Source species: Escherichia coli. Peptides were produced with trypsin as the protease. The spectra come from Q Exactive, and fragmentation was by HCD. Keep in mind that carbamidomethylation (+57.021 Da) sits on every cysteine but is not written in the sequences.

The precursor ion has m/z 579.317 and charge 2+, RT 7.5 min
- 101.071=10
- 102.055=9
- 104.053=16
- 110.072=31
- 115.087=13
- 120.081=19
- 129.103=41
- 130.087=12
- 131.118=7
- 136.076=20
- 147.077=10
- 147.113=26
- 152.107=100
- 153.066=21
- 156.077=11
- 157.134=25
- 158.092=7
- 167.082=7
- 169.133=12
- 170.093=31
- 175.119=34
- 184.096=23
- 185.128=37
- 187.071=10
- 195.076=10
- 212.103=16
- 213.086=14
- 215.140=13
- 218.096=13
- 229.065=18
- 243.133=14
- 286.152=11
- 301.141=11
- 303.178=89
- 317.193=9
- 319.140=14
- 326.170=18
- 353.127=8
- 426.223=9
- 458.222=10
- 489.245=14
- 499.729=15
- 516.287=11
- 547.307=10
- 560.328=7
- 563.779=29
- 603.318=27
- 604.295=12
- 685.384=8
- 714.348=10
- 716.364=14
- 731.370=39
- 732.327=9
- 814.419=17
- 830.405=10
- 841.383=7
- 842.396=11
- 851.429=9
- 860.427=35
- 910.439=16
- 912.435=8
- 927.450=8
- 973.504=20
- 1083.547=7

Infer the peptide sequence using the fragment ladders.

Precursor: m/z 579.317; charge: 2+; neutral mass: 1156.619 Da.

y ions: C-terminus first, starting mass water plus a proton (19.018):
y1 175.119: +156.101 = R
y3 317.193: +142.074 = maybe A + A
y5 516.287: +199.094 = a gap that could be A + Q
y6 603.318: +87.031 = S
y7 731.370: +128.052 = Q
y8 860.427: +129.057 = E
y9 973.504: +113.077 = L/I
Between the last y ion and the whole peptide (MH+): 184.12 = a gap that could be A + L/I

These singly charged ions give only part of the sequence: [184.12]LEQS[199.094][142.074]R. Read L as L or I.

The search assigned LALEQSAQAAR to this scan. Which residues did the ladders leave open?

- LA: calculated 184.121, observed 184.12
- AQ: calculated 199.096, observed 199.094
- AA: calculated 142.074, observed 142.074
Total: 1156.620 Da calculated, 1156.619 Da from the precursor.

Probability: 99%
Explained peaks:
mz,ion
101.071,imm. Q
102.055,imm. E
157.134,a2+
158.092,y1-NH3+
175.119,y1+
185.128,b2+
317.193,y3+
458.222,internal-LEQS
516.287,y5+
603.318,y6+
714.348,y7-NH3+
731.370,y7+
860.427,y8+
973.504,y9+